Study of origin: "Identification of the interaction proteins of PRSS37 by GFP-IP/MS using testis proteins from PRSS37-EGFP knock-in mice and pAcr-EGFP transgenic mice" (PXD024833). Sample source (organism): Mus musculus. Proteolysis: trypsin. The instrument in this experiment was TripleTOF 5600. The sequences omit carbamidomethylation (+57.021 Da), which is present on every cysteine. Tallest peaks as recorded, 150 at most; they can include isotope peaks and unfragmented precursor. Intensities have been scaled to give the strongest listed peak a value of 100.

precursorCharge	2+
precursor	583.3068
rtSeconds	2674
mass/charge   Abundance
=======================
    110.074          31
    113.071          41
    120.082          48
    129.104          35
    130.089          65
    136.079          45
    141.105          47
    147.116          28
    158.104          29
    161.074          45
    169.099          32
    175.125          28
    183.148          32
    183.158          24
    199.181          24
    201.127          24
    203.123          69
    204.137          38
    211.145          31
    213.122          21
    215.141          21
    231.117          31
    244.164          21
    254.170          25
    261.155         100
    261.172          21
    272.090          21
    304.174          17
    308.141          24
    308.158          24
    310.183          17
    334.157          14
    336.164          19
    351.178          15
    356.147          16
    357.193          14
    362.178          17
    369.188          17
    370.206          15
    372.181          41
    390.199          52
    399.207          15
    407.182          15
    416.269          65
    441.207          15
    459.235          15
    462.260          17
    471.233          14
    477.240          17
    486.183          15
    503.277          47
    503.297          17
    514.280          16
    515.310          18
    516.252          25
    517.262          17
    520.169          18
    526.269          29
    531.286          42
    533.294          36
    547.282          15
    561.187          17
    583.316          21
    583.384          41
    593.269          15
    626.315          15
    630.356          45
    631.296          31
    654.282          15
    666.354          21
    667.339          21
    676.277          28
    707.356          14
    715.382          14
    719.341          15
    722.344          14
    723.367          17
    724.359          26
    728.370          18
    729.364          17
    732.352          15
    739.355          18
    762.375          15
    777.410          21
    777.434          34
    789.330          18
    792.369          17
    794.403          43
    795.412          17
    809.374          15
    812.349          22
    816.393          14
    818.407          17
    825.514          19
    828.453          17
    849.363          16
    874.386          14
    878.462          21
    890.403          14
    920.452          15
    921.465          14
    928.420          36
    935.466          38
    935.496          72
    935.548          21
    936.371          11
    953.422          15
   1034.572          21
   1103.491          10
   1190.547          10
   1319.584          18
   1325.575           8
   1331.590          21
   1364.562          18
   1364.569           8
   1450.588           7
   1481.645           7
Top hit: MVGTFVDLQR
Confidence: confident
Competing matches: n/a
Mods: none
Monoisotopic mass: 1164.5961 Da
Precursor error: +2.5 ppm
Bond coverage: 7 of 9
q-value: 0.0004
Taxon: Mus musculus
Precursor neutral mass: 1164.599 Da
Order not shown by the fragments: L8-R10
Identified fragments:
m/z 120.08: imm. F
m/z 203.12: a2
m/z 231.12: b2
m/z 416.27: y3
m/z 531.29: y4
m/z 630.36: y5
m/z 732.35: b7-H2O
m/z 777.43: y6
m/z 878.46: y7
m/z 935.50: y8
m/z 1034.57: y9